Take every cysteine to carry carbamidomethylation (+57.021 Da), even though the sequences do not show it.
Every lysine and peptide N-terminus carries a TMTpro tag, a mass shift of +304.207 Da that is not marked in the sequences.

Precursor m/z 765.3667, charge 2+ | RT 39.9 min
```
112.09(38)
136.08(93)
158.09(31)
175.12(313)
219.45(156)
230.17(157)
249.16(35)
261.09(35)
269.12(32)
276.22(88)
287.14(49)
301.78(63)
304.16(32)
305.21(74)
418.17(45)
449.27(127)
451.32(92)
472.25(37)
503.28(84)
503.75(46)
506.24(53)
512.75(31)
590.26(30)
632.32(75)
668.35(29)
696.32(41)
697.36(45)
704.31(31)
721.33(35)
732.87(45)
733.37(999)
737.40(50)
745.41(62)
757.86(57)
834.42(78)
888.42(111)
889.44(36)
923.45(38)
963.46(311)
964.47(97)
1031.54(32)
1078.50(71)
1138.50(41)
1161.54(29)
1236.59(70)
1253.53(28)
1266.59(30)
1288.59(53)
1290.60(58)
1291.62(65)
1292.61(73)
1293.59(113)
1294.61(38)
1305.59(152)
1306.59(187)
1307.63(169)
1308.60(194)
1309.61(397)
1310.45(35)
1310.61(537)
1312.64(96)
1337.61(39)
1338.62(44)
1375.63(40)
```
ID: M[Oxidation]DEINTAMER
Conf.: 0.99
Precursor error: +0.1 ppm; Share of listed intensity explained: 42%; Observed mass: 1528.719 Da; Order not fixed by the main ion series: A7-M8
Fragment ions:
```
112.09(38) immonium R-NH3
136.08(93) none
158.09(31) y1-NH3+
175.12(313) y1+
219.45(156) none
230.17(157) none
249.16(35) none
261.09(35) none
269.12(32) none
276.22(88) none
287.14(49) y2-NH3+
301.78(63) none
304.16(32) y2+
305.21(74) cleaved tag
418.17(45) y3-NH3+
449.27(127) none
451.32(92) none
472.25(37) none
503.28(84) b2-CH4SO+
503.75(46) none
506.24(53) y4+
512.75(31) none
590.26(30) y5-NH3+
632.32(75) b3-CH4SO+
668.35(29) none
696.32(41) b3+
697.36(45) none
704.31(31) y6-NH3+
721.33(35) y6+
732.87(45) none
733.37(999) precursor-CH4SO++
737.40(50) none
745.41(62) b4-CH4SO+
757.86(57) none
834.42(78) y7+
888.42(111) none
889.44(36) none
923.45(38) b5+
963.46(311) y8+
964.47(97) none
1031.54(32) none
1078.50(71) y9+
1138.50(41) none
1161.54(29) none
1236.59(70) none
1253.53(28) none
1266.59(30) none
1288.59(53) none
1290.60(58) none
1291.62(65) b9-CH4SO+
1292.61(73) b9-CH4SO+ isotope
1293.59(113) none
1294.61(38) none
1305.59(152) none
1306.59(187) none
1307.63(169) none
1308.60(194) none
1309.61(397) none
1310.45(35) none
1310.61(537) none
1312.64(96) none
1337.61(39) b9-H2O+
1338.62(44) b9-H2O+ isotope
1375.63(40) none
```

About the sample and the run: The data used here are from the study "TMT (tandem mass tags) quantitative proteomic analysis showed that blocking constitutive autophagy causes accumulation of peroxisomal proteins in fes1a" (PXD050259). Derived from Arabidopsis thaliana. Sample details: material: seedlings; medium: MS solid medium. Protein digestion was performed with trypsin. MS/MS on Q Exactive HF, fragmentation by HCD.